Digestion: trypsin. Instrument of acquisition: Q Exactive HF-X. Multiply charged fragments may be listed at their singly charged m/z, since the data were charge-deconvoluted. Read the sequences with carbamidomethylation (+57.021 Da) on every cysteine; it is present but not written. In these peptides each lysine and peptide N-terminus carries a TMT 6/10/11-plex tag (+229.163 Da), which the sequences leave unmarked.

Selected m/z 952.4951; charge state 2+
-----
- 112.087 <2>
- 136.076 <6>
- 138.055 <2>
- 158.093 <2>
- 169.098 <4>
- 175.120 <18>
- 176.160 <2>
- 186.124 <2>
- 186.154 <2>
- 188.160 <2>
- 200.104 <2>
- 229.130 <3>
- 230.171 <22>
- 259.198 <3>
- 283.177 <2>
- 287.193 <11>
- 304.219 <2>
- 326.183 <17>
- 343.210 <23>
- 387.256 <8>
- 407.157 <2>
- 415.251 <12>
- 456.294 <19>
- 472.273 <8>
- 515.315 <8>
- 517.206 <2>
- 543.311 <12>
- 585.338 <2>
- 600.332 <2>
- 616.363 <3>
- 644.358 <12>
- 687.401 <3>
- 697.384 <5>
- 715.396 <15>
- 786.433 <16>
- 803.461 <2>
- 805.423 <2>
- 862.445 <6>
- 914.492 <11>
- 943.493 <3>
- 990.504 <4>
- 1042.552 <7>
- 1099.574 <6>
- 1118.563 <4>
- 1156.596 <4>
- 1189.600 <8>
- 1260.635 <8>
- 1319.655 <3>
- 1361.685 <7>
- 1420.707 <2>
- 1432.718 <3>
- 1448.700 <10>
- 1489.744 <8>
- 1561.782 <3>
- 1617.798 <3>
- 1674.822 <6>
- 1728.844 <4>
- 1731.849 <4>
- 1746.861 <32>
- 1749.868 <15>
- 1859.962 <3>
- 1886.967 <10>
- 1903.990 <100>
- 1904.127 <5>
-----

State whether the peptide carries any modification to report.
None to report.

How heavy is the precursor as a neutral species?
1902.976 Da; that is (m/z − 1.00728) times 2.

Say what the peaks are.
175.120 -> y1 | 343.210 -> y3 | 456.294 -> y4 | 585.338 -> y5 | 805.423 -> y7 | 862.445 -> y8 | 990.504 -> y9 | 1118.563 -> y10 | 1189.600 -> y11 | 1260.635 -> y12 | 1361.685 -> y13 | 1432.718 -> y14 | 1489.744 -> y15 | 1617.798 -> y16 | 287.193 -> b1 | 415.251 -> b2 | 472.273 -> b3 | 543.311 -> b4 | 644.358 -> b5 | 715.396 -> b6 | 786.433 -> b7 | 914.492 -> b8 | 1042.552 -> b9 | 1099.574 -> b10 | 1156.596 -> b11 | 1319.655 -> b12 | 1448.700 -> b13 | 1561.782 -> b14 | 158.093 -> y1-17 | 229.130 -> y2-17 | 326.183 -> y3-17 | 697.384 -> b6-18 | 259.198 -> a1 | 387.256 -> a2 | 515.315 -> a4 | 616.363 -> a5 | 687.401 -> a6 | 1420.707 -> a13 | 943.493 -> parent-18^2 | 1903.990 -> parent | 169.098 -> int(PA) | 200.104 -> int(AQ) | 407.157 -> int(GGYE) | 112.087 -> Imm-R-17 | 136.076 -> Imm-Y | 230.171 -> cleaved tag

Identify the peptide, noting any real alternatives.
#1 GQGATAAQQGGYEIPAR [confident, 99%]

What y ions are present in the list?
y1, y3, y4, y5, y7, y8, y9, y10, y11, y12, y13, y14, y15 and y16.

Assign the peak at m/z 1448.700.
For m/z 1448.700, the assignment is b13: the first 13 residues (GQGATAAQQGGYE), charge 1+.

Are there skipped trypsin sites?
The peptide contains none.